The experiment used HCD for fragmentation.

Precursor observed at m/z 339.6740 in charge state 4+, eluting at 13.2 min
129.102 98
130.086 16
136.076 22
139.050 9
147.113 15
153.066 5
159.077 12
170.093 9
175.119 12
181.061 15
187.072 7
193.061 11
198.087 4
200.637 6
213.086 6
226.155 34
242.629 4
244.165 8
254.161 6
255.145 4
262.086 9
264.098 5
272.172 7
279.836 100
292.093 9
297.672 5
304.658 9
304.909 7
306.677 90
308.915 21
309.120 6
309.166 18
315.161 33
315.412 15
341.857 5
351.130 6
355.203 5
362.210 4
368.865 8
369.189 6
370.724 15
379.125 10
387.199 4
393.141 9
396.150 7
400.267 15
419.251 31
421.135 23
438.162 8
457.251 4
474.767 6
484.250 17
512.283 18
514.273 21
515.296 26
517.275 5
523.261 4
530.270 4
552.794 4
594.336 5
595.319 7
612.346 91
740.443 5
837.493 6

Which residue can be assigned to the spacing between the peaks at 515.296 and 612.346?
Taking the difference yields 97.050, in agreement with proline (P), residue mass 97.053.

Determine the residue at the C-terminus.
K = lysine.

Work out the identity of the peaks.
y1 at 147.11, y2 at 244.17, y3 at 400.27, y3(2+) at 200.64, y4 at 515.30, y5 at 612.35, y5(2+) at 306.68, y6 at 740.44, y6(2+) at 370.72, y7 at 837.49, y7(2+) at 419.25, y7(3+) at 279.84, y9(2+) at 512.28, y9(3+) at 341.86, b2 at 262.09, y1-H2O at 129.10, y1-NH3 at 130.09, y2-H2O at 226.16, y5-H2O at 594.34, y5-NH3 at 595.32, y5-H2O(2+) at 297.67, y6-NH3(2+) at 362.21, y8-H2O(2+) at 474.77, b2-CH4SO at 198.09, int. GE-CO at 159.08, int. GE at 187.07, int. PD at 213.09, int. RP at 254.16, int. PDR at 369.19

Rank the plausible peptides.
NM[Oxidation]AGEPKPDRPK
Estimated probability: 0.99